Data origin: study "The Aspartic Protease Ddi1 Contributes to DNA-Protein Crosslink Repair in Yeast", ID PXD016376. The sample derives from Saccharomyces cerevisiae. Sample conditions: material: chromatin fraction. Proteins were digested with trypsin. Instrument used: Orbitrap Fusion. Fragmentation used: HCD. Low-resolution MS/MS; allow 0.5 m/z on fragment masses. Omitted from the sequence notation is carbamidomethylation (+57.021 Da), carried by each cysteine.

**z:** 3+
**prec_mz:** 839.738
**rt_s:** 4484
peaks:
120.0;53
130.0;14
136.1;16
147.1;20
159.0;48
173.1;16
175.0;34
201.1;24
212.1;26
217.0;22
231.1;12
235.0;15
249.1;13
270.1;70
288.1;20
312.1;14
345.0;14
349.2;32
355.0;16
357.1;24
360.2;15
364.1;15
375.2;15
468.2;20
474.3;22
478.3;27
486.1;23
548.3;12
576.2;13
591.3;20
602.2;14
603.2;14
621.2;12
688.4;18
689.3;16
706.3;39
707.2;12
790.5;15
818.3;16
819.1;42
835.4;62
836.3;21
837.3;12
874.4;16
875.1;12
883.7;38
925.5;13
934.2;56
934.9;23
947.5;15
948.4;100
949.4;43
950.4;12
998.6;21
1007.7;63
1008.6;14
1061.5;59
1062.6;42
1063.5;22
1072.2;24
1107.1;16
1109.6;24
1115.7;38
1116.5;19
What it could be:
  SSLSEFTEGGFQWIIEDIEHGK(+8) (0.99)
Monoisotopic mass: 2516.1951 Da | Share of listed intensity explained: 62% | Cleavages seen: 16 of 21 | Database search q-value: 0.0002 | Protein: 2-oxoglutarate dehydrogenase, mitochondrial (KGD1, P20967) | Protein positions: 861-882
Interpreted peaks:
y8: 948.4
y17²⁺: 1007.7
y7: 835.4
y9: 1061.5
y16²⁺: 934.2
immonium F: 120.0
immonium W: 159.0
y8+i: 949.4
y9+i: 1062.6
y14²⁺: 819.1
y6: 706.3
y19²⁺: 1115.7
y15²⁺: 883.7
b2: 175.0
y3: 349.2
y4: 478.3
y2: 212.1
b4-H2O: 357.1
y18²⁺: 1072.2
y17-H2O²⁺: 998.6
y7+i: 836.3
y5: 591.3
b3: 288.1
a2: 147.1
y11²⁺ or y6-H2O: 688.4
b4: 375.2
y13²⁺: 790.5
y6+i: 707.2